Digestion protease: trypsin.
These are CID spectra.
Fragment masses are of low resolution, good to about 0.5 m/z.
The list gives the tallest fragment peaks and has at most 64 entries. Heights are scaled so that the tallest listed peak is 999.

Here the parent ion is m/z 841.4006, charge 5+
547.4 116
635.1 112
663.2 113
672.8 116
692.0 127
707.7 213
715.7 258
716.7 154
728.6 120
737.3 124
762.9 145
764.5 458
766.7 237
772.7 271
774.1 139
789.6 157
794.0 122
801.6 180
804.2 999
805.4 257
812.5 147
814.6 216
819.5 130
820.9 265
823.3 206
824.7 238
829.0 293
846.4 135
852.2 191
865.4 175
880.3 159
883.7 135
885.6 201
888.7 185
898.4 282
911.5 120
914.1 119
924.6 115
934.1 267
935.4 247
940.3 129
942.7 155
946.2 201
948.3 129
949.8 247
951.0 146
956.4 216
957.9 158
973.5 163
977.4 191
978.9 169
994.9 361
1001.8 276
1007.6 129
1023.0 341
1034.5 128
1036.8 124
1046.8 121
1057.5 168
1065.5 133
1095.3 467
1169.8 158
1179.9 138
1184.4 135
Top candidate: MLGQTPTKEELDAIIEEVDEDGSGTIDFEEFLVM(ox)MVR
Confidence: long shot, 35%
Alternative assignments: MLGQTPTKEELDAIIEEVDEDGSGTIDFEEFLVMM(ox)VR - long shot, 30%; M(ox)LGQTPTKEELDAIIEEVDEDGSGTIDFEEFLVMMVR - long shot, 20%
Precursor neutral mass: 4201.967 Da
What each peak is (best match):
764.5  y6+
911.5  y7+
885.6  b16++